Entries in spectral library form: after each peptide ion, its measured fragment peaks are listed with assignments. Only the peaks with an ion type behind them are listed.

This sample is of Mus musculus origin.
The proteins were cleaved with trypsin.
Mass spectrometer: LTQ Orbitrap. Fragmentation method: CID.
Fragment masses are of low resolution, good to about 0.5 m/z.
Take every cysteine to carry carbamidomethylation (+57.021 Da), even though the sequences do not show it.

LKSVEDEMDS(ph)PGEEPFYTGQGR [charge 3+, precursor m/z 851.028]
417.32	12 y4
463.34	31 y8++
518.34	10 y5
519.38	3 y5 iso1
557.37	5 b5
669.57	18 y12++
681.34	16 y6
682.25	8 y6 iso1
700.23	7 b13-H3PO4++
764.94	36 b14-H3PO4++
801.45	11 b7
814.00	32 b14++
818.55	100 precursor-H3PO4+++
828.39	3 y7
925.37	50 y8
926.40	19 y8 iso1
1017.44	4 b17++
1019.01	4 b18-H3PO4++
1054.27	15 y9 or y18-NH3++
1068.15	4 b18++
1116.41	5 b10-H3PO4
Reliability: secure, 98%

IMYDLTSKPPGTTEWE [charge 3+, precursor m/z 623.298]
334.18	32 y2
476.79	40 b8++
523.16	13 b4
564.07	10 y4
602.72	16 b11++
636.23	16 b5
637.09	6 b5 iso1
737.28	9 b6
758.89	9 b14-H2O++
768.07	100 b14++
806.24	7 b7-H2O
812.31	12 y14++
852.39	11 b15-NH3++ or b15-H2O++
861.18	95 b15++
916.33	63 y8
917.42	16 y8 iso1
Reliability: secure, 99%